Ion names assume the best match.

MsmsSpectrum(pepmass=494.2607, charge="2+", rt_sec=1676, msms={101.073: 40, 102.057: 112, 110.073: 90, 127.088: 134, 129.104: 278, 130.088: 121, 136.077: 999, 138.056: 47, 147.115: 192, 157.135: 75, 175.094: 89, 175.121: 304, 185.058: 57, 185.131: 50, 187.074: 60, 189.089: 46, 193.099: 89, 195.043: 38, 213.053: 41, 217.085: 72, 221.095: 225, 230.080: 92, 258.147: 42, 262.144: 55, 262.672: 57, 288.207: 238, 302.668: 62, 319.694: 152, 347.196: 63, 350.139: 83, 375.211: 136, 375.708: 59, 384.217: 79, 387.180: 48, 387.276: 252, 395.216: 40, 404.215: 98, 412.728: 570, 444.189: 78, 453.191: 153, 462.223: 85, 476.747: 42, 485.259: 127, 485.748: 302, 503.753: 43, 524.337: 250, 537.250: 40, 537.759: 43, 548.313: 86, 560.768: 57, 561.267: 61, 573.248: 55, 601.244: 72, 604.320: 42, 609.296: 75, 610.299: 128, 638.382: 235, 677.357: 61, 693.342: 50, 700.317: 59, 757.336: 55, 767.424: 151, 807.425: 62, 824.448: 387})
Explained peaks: 102.057 = Imm-E, 110.073 = Imm-H, 136.077 = Imm-Y, 175.121 = y1, 187.074 = internal GE, 193.099 = a2, 221.095 = b2, 262.672 = y4++, 288.207 = y2, 319.694 = y5++, 350.139 = b3, 375.211 = y6-H2O++, 384.217 = y6++, 387.276 = y3, 404.215 = y7-NH3++, 412.728 = y7++, 485.259 = prec-H2O++, 485.748 = prec-NH3++, 524.337 = y4, 573.248 = a5, 601.244 = b5, 638.382 = y5, 700.317 = b6, 767.424 = y6, 807.425 = y7-NH3, 824.448 = y7
Peptide matches:
#1 YGENHVLR	99%
Modified residues: none
Precursor error: +13.6 ppm
Share of listed intensity explained: 65%
Neutral mass: 986.507 Da

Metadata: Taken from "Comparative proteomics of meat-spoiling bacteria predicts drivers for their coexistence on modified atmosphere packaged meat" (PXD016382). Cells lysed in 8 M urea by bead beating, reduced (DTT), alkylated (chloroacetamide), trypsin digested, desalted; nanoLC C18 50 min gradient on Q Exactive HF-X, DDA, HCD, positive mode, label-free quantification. The sample: material: bacterial cells; medium: meat simulation medium; time: exponential growth phase. Enzyme used for proteolysis: trypsin. Acquisition details: instrument Q Exactive HF-X, fragmentation HCD.